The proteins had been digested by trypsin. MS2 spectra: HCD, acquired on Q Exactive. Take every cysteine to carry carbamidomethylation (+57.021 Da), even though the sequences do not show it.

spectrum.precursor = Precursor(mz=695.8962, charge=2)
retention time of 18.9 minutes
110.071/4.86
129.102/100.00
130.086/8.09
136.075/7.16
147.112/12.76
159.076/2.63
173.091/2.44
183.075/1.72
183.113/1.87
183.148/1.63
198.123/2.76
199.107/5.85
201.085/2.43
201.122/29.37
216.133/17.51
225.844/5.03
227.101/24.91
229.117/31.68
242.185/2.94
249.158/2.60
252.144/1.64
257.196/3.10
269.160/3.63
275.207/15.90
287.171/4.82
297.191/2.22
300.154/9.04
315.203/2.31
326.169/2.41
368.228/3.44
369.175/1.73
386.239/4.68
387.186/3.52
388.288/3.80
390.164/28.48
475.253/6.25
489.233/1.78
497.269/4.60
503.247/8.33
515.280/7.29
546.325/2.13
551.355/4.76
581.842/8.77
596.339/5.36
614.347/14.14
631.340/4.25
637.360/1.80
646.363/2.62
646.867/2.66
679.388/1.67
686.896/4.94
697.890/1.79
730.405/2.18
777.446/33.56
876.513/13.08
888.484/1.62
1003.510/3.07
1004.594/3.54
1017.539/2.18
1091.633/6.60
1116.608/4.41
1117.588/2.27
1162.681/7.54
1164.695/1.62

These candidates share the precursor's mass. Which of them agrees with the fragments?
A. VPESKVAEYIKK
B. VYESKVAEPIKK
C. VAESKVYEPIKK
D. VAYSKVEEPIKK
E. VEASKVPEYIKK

Final answer: E, VEASKVPEYIKK. b and y ions with a match: 8 for A, 6 for B, 15 for C, 6 for D and 17 for E.

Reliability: 0.99
Identified fragments: {"129.102": "y1-H2O", "777.446": "y6", "229.117": "b2", "201.122": "a2", "390.164": "internal-PEY", "227.101": "internal-PE", "216.133": "internal-SK", "275.207": "y2", "614.347": "b6", "876.513": "y7", "147.112": "y1", "300.154": "b3", "581.842": "y10++", "503.247": "internal-PEYI", "130.086": "y1-NH3", "1162.681": "y10", "515.280": "b5", "136.075": "immonium Y", "1091.633": "y9", "199.107": "internal-PE-CO", "596.339": "b6-H2O", "686.896": "prec-H2O++", "287.171": "internal-ASK", "551.355": "y4", "386.239": "internal-ASKV", "497.269": "b5-H2O", "631.340": "internal-PEYIK", "388.288": "y3", "269.160": "internal-ASK-H2O", "387.186": "b4", "257.196": "y2-H2O", "1003.510": "b9", "242.185": "internal-IK", "198.123": "internal-SK-H2O", "646.867": "y11++ M+1", "159.076": "internal-AS", "646.363": "y11++", "173.091": "internal-EA-CO", "201.085": "internal-EA", "326.169": "internal-VPE", "315.203": "internal-SKV", "297.191": "internal-SKV-H2O", "546.325": "y9++", "637.360": "y11-H2O++", "489.233": "internal-VPEY", "369.175": "b4-H2O", "183.075": "internal-EA-H2O"}